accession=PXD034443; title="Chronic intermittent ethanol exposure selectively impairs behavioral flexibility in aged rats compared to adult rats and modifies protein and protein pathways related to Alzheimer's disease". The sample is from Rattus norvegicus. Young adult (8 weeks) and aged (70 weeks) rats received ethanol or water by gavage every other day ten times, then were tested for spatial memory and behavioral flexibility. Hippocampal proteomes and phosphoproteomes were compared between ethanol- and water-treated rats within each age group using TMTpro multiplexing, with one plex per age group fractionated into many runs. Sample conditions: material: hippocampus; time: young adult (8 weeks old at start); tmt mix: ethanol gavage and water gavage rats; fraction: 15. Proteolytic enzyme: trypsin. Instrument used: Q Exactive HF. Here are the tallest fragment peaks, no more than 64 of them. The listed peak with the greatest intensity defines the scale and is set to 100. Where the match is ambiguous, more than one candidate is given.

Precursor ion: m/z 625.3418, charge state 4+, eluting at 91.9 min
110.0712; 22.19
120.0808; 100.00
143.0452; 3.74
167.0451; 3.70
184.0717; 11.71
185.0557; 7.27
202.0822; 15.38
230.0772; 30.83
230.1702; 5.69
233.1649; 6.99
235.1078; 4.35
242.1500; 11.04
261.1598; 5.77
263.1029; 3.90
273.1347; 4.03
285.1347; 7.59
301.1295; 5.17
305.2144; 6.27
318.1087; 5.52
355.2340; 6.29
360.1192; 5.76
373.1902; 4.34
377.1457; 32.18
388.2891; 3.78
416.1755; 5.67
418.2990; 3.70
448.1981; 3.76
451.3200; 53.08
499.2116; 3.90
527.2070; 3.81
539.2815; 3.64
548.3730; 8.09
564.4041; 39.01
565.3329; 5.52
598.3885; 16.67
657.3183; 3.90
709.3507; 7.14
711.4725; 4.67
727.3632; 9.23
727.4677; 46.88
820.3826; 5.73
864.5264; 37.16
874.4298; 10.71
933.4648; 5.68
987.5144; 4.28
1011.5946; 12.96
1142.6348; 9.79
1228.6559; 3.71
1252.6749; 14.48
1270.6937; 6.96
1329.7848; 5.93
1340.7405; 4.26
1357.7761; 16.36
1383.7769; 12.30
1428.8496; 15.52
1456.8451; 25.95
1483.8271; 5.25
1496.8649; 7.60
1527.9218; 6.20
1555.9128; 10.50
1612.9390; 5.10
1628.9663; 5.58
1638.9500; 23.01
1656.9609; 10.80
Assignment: (tmtpro)-M(ox)SSTFIGNSTAIQELFK(tmtpro)
Confidence: probable, 90%
PTMs: a TMTpro tag on the N-terminus, oxidation on M1 and a TMTpro tag on K17 | Precursor error: -0.1 ppm | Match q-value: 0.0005 | Precursor neutral mass: 2497.338 Da | Stretches of unproven order: M1-S2, S3-T4, G7-E14
Peak annotations: 451.3200 = y1 | 598.3885 = y2 | 711.4725 = y3 | 539.2815 = b2 | 727.3632 = b4 | 874.4298 = b5 | 987.5144 = b6 | 709.3507 = b4-H2O | 120.0808 = F immonium | 305.2144 = intact tag